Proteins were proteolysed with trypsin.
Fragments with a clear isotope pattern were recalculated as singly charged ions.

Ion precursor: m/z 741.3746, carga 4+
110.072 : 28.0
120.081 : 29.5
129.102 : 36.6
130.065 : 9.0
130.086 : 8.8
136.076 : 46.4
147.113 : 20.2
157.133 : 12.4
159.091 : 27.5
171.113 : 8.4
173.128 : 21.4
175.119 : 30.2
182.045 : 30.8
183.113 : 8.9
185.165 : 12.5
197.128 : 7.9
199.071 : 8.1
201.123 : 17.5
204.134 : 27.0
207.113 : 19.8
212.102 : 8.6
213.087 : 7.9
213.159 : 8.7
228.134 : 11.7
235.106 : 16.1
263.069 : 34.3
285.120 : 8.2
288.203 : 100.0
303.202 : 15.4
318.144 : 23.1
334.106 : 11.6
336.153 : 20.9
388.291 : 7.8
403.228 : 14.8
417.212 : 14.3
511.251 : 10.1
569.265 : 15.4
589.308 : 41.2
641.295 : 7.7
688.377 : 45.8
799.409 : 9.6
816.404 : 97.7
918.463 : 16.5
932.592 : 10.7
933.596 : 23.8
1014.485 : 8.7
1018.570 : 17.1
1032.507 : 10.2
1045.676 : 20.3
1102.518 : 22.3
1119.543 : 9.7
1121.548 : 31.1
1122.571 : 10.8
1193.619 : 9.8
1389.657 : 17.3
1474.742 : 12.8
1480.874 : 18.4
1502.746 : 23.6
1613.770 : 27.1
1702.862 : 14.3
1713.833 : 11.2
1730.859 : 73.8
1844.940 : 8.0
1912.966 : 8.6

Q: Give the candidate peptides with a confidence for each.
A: LNQTHSGVFHPNGLEVISNTEVWDLR
Chance of being right: 99%
Next best: -

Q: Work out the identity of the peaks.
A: 110.072 -> Imm-H, 120.081 -> Imm-F, 159.091 -> Imm-W, 171.113 -> GL internal, 173.128 -> IS-CO internal, 175.119 -> y1, 183.113 -> IS-H2O internal, 185.165 -> VI-CO internal, 201.123 -> IS internal, 212.102 -> PN internal, 213.159 -> VI internal, 228.134 -> b2, 288.203 -> y2, 403.228 -> y3, 511.251 -> PNGLE internal, 589.308 -> y4, 688.377 -> y5, 799.409 -> y6-H2O, 816.404 -> b15++, 918.463 -> y7, 1032.507 -> y8, 1102.518 -> y9-NH3, 1119.543 -> y9, 1121.548 -> b10, 1389.657 -> b13, 1502.746 -> b14, 1613.770 -> b15-H2O, 1702.862 -> a16, 1713.833 -> b16-NH3, 1730.859 -> b16, 1912.966 -> b18-H2O